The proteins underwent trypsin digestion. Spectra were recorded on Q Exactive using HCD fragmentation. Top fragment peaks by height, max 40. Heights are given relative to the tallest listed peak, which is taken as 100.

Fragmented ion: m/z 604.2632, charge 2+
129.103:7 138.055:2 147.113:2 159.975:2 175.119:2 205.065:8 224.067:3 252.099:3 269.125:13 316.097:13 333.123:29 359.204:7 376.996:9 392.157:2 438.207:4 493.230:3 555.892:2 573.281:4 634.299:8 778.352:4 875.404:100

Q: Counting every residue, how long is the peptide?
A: Number of residues: 12.

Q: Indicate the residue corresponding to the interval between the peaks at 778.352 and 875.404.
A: A gap of 97.052 fits proline (P), residue mass 97.053.

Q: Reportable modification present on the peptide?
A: Yes. What should be reported: oxidation on M1.

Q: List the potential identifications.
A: M[Oxidation]GQPGSGSMPSR
Certainty: 0.99

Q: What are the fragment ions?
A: y1 (175.119), b2 (205.065), b3-CH4SO (269.125), b3-NH3 (316.097), b3 (333.123), y3 (359.204), y9++ (438.207), y10-H2O++ (493.230), y6 (634.299), y8 (778.352), y9 (875.404)

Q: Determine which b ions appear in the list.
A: b2 and b3.

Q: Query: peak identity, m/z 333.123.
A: The signal at m/z 333.123 corresponds to b3, namely the first 3 residues (MGQ), charge 1+.